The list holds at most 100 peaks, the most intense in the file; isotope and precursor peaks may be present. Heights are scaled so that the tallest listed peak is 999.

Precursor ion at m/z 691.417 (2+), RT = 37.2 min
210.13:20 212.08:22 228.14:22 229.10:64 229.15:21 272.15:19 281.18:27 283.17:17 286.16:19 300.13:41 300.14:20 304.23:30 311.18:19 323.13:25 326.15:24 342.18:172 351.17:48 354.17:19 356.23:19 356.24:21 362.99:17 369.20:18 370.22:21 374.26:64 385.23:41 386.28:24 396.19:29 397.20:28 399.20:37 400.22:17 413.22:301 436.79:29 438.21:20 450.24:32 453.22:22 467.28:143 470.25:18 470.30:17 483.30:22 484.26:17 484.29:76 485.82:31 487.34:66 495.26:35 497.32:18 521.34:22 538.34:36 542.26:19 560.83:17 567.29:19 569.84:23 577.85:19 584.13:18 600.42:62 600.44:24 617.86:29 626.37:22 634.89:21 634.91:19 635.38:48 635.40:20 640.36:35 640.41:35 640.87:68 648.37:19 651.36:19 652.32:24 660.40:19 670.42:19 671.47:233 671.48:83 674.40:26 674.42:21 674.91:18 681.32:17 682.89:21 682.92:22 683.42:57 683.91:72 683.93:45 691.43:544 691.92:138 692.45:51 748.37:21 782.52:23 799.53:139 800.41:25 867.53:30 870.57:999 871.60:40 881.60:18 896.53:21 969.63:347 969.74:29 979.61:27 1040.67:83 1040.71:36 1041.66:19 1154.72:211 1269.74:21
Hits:
1. INNAVAQALLAKR	99%
PTMs: none
Theoretical neutral mass: 1380.8201 Da
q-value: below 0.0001
Observed mass: 1380.819 Da
Order not shown by the fragments: A11-R13
Fragment matches:
870.57 → y8
691.43 → precursor 2+
969.63 → y9
413.22 → b4
671.47 → y6
1154.72 → y11
342.18 → b3
799.53 → y7
691.92 → precursor 2+ isotope
1040.67 → y10
487.34 → y4
374.26 → y3
600.42 → y5
300.13 → internal NNA
399.20 → internal NNAV
495.26 → b5-NH3
396.19 → b4-NH3
228.14 → b2
626.37 → y12-NH3 2+
682.92 → precursor-NH3 2+
634.89 → y12 2+
635.40 → y12 2+ isotope
577.85 → y11 2+

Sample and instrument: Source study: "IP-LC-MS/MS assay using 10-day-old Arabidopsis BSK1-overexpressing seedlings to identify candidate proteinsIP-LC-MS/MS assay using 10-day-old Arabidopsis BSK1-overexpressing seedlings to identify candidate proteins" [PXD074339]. Biological source: Arabidopsis thaliana. Experimental condition: material: seedlings; time: 10 days; extract: anti-GFP immunoprecipitation. The protein sample was treated with trypsin for digestion. These are CID spectra acquired on timsTOF Pro.